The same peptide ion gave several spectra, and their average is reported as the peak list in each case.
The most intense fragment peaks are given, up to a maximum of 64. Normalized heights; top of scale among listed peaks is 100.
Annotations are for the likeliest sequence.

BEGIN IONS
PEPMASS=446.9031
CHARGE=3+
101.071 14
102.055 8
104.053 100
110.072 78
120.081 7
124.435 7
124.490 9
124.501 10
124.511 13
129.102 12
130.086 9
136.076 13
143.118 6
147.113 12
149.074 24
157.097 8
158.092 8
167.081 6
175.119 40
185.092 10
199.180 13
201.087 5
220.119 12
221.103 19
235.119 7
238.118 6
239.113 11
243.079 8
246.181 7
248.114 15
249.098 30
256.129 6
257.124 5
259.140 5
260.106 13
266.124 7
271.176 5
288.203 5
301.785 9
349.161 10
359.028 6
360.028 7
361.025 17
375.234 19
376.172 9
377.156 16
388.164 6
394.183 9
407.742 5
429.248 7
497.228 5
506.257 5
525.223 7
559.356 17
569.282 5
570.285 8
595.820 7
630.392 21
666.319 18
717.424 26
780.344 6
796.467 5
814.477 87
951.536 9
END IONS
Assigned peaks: 175.119 = y1 +R, 288.203 = y2 +L, 375.234 = y3 +S, 559.356 = y5 +IA, 630.392 = y6 +A, 717.424 = y7 +S, 814.477 = y8 +P, 407.742 = y8++, 951.536 = y9 +H, 260.106 = b2 +MQ, 388.164 = b3 +Q, 525.223 = b4 +H, 780.344 = b7 +PSA, 158.092 = y1-NH3, 271.176 = y2-NH3, 429.248 = y4-NH3, 796.467 = y8-H2O, 595.820 = y11-NH3++, 243.079 = b2-NH3, 497.228 = a4, 157.097 = int. PS-CO, 167.081 = int. PS-H2O, 185.092 = int. PS, 235.119 = int. HP, 238.118 = int. PSA-H2O, 256.129 = int. PSA, 257.124 = int. QQ, 266.124 = int. QH, 394.183 = int. QQH, 101.071 = imm(Q), 104.053 = imm(M), 110.072 = imm(H)
Likeliest peptide: MQQHPSAIASLR - 0.99
Modified residues: none | Chemical formula: C56H95N19O17S | Matched intensity: 61%

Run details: Species of origin: Escherichia coli. Fragmentation = HCD.